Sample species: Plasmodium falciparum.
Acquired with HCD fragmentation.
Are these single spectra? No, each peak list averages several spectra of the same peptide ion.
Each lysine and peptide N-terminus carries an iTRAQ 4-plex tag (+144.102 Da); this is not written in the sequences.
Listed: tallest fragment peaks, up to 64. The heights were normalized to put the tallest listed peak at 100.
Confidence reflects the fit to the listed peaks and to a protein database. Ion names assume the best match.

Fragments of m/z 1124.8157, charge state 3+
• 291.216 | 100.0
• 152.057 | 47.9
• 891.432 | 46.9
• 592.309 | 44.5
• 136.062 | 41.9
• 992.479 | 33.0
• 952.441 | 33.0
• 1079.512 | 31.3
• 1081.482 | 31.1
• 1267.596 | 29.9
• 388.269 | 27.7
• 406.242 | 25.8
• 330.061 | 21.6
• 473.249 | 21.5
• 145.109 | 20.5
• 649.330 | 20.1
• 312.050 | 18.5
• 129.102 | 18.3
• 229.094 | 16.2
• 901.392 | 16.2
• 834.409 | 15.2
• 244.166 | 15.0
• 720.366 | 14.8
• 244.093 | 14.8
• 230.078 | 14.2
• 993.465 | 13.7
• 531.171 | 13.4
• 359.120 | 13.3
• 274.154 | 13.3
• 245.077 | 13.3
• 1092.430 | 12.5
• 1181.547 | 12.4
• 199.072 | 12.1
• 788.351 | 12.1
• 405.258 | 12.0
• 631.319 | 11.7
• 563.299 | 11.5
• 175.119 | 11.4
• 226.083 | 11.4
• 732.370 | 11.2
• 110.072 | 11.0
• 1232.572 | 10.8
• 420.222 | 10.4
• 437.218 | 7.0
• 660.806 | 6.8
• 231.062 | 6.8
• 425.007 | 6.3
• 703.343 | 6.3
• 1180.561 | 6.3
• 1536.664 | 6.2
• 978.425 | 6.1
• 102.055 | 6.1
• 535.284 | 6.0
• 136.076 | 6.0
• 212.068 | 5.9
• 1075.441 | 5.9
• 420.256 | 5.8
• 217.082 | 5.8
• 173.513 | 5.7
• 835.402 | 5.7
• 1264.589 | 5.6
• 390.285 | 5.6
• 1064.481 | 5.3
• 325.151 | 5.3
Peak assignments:
291.22,y1
406.24,y2
535.28,y3
592.31,y4
720.37,y5
834.41,y6
891.43,y7
992.48,y8
1079.51,y9
1180.56,y10
1267.60,y11
420.22,b3
649.33,b6
952.44,b9
1081.48,b10
703.34,y5-NH3
437.22,y7-H2O 2+
473.25,b4-H2O
631.32,b6-H2O
732.37,b7-H2O
199.07,int(SE-H2O)
217.08,int(SE)
245.08,int(DE)
102.06,imm E
145.11,tag ion
835.40,y6 isotope
Rank 1: STSAASTSDEIS(ph)GSEGPSTESTSTGNQGEDK, fair, 75% / STSAASTSDEISGS(ph)EGPSTESTSTGNQGEDK, speculative, 10% / STSAASTSDEISGSEGPS(ph)TESTSTGNQGEDK, speculative, 5%
These differ only in where the modification sits.
Protein: High molecular weight rhoptry protein 3 (RhopH3, Q8I395)